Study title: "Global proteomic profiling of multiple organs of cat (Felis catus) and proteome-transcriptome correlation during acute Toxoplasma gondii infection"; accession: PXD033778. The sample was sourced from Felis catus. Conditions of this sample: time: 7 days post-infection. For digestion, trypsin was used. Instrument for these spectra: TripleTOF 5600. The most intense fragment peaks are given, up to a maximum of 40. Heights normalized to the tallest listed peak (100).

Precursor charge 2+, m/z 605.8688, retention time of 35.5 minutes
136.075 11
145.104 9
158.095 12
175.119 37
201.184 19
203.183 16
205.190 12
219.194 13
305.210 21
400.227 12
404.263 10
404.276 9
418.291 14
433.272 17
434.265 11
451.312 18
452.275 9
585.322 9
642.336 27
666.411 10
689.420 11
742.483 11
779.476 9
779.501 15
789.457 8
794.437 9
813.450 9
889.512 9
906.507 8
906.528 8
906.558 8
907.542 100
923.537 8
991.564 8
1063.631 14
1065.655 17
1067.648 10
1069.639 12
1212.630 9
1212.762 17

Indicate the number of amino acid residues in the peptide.
7 residues long.

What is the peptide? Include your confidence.
(itraq8)-QLLTYIR, 90%

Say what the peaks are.
y1 = 175.119; tag ion = 305.210; b1 = 433.272; y1-NH3 = 158.095; Y immonium = 136.075; b4-H2O = 742.483; b5 = 923.537; b5-NH3 = 906.528